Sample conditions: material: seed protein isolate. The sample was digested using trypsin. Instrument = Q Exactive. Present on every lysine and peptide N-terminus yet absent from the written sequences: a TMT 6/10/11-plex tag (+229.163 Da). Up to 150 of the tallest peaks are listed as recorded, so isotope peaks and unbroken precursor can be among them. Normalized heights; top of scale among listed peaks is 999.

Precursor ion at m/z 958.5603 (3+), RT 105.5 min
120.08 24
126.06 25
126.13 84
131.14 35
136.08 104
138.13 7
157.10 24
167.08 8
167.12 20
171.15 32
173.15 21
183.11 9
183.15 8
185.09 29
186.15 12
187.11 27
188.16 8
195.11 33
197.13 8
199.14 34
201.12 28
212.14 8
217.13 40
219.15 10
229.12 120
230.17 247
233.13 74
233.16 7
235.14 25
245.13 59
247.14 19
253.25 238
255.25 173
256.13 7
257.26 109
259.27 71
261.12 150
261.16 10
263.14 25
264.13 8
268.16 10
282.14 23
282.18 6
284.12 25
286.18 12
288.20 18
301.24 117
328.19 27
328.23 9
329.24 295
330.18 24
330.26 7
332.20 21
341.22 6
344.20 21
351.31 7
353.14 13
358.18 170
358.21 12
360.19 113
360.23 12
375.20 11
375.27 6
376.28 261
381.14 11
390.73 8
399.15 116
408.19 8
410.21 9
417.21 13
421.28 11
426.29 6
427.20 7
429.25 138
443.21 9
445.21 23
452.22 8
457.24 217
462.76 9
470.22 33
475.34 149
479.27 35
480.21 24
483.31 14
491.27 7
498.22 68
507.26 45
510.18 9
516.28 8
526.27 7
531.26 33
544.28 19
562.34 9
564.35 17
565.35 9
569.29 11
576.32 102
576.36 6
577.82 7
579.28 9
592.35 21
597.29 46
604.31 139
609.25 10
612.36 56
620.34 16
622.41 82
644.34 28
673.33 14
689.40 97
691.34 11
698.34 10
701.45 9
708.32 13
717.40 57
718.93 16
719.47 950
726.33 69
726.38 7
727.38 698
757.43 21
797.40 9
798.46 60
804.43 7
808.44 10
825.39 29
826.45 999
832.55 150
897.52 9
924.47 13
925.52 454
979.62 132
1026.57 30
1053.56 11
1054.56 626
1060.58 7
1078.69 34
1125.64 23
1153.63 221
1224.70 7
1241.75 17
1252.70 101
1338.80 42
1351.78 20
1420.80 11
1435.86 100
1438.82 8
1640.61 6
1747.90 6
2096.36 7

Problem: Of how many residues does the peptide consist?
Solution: It contains 22 residues.

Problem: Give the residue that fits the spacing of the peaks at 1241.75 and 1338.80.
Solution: The gap equals 97.05 and corresponds to proline (P), which has a residue mass of 97.05.

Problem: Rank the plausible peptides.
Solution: VPGEDVVEVVVSPPYVFLPFVK (prob. 99%)

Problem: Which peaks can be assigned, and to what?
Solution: 376.28 y1+, 475.34 y2+, 622.41 y3+, 719.47 y4+, 360.23 y4++, 832.55 y5+, 979.62 y6+, 1078.69 y7+, 1241.75 y8+, 1338.80 y9+, 1435.86 y10+, 329.24 b1+, 426.29 b2+, 483.31 b3+, 612.36 b4+, 727.38 b5+, 826.45 b6+, 925.52 b7+, 1054.56 b8+, 1153.63 b9+, 1252.70 b10+, 1351.78 b11+, 701.45 y4-H2O+, 808.44 b6-H2O+, 1420.80 b12-H2O+, 301.24 a1+, 798.46 a6+, 897.52 a7+, 1026.57 a8+, 1125.64 a9+, 1224.70 a10+, 157.10 internal SP-CO, 167.08 internal SP-H2O, 167.12 internal PP-CO, 171.15 internal VV-CO, 185.09 internal SP, 187.11 internal VS, 195.11 internal PP, 199.14 internal VV, 201.12 internal VE-CO, 217.13 internal PF-CO, 219.15 internal VF-CO, 229.12 internal VE, 233.13 internal PY-CO, 233.16 internal FL-CO, 235.14 internal YV-CO, 245.13 internal PF, 247.14 internal VF, 261.12 internal PY, 261.16 internal FL, 263.14 internal YV, 264.13 internal SPP-H2O, 268.16 internal VVS-H2O, 282.14 internal SPP, 284.12 internal PGE, 286.18 internal VVS, 328.19 internal VVE, 344.20 internal PFV, 358.18 internal PPY, 358.21 internal FLP, 360.19 internal PYV, 399.15 internal PGED, 410.21 internal YVF, 443.21 internal EDVV, 445.21 internal SPPY, 457.24 internal PPYV, 498.22 internal PGEDV, 507.26 internal PYVF, 597.29 internal PGEDVV, 604.31 internal PPYVF, 620.34 internal PYVFL, 717.40 internal PPYVFL, 120.08 immonium F, 136.08 immonium Y, 230.17 whole tag, 126.13 reporter ion, 131.14 reporter ion

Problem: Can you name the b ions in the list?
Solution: b1, b2, b3, b4, b5, b6, b7, b8, b9, b10 and b11.